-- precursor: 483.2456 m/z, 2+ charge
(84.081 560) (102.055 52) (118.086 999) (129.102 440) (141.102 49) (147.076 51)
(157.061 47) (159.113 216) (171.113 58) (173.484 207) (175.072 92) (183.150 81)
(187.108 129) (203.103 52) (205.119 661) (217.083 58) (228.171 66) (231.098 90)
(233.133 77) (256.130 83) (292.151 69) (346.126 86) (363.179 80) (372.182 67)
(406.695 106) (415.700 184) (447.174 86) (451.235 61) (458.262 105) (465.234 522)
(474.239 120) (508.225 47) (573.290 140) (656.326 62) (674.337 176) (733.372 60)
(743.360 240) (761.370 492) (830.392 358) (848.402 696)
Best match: KVTEDTSSV
ID confidence: very strong
PTMs: none | Precursor error: +5.5 ppm | Intensity explained: 75% | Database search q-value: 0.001 | Protein: Propionyl-CoA carboxylase alpha chain, mitochondrial (PCCA, P05165) | Observed mass: 964.477 Da | Stretches of unproven order: K1-V2, T3-E4
Annotation: imm(K-NH3) 84.081 | imm(E) 102.055 | y1 118.086 | int(SS-CO) 147.076 | int(SS-H2O) 157.061 | int(SS) 175.072 | y2-H2O 187.108 | int(TE-CO) 203.103 | y2 205.119 | int(DT) 217.083 | b2 228.171 | int(TE) 231.098 | y3 292.151 | int(TED) 346.126 | b7-H2O++ 372.182 | b8-H2O++ 415.700 | int(TEDT) 447.174 | b4 458.262 | p-H2O++ 474.239 | y5 508.225 | b5 573.290 | b6-H2O 656.326 | b6 674.337 | a7 733.372 | b7-H2O 743.360 | b7 761.370 | b8-H2O 830.392 | b8 848.402

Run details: The sample was sourced from Homo sapiens. Conditions of this sample: run type: fraction series; strain: SK-N-MC expressing HLA-A*02:01; material: cells; health: Ewing sarcoma; treatment: interferon gamma; dose: 100 IU/mL; time: 24 h; extract: HLA class I peptides (bb7.2 immunoprecipitation); fraction: 7. Digestion protocol: none (no protease). These are HCD spectra acquired on Orbitrap Fusion.